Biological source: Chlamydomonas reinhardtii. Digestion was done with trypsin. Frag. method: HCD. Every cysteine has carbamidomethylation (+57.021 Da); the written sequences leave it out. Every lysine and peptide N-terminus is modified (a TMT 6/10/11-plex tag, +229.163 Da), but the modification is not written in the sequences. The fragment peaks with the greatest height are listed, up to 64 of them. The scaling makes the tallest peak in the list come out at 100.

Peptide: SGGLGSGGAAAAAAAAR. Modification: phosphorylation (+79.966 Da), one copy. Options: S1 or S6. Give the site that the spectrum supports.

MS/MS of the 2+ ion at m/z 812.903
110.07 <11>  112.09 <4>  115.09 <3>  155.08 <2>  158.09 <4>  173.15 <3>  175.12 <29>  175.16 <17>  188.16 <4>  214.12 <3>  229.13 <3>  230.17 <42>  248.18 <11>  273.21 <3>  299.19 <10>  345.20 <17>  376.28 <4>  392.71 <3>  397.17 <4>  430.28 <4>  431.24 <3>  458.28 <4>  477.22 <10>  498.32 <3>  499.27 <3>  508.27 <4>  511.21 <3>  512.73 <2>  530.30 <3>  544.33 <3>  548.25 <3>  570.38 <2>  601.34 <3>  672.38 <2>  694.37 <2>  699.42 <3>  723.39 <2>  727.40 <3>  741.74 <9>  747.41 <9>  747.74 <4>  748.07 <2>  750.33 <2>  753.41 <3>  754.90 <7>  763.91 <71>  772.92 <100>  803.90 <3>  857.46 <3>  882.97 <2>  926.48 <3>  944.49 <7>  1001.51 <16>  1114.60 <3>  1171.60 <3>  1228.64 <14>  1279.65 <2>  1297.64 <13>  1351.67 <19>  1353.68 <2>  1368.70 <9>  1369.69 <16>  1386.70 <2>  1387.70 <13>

Result: site S1, S(+79.97)GGLGSGGAAAAAAAAR. Localization to S1 is in line with y(12) at 944.49, y(13) at 1001.51 and y(16) at 1228.64; localization to S6 is not.

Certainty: confident
Fragment assignments: imm. R-NH3 at 112.09, y(1)-NH3 at 158.09, y(1) at 175.12, int AAA at 214.12, y(2)-NH3 at 229.13, tag ion at 230.17, b(1) at 397.17, b(3) at 511.21, y(6) at 530.30, y(7) at 601.34, y(8) at 672.38, b(7)-H3PO4 at 727.40, b(6)-H2O at 750.33, precursor-H3PO4++ at 763.91, precursor-H2O++ at 803.90, y(11) at 857.46, b(10)-H3PO4 at 926.48, y(12) at 944.49, y(13) at 1001.51, y(14) at 1114.60, y(15) at 1171.60, y(16) at 1228.64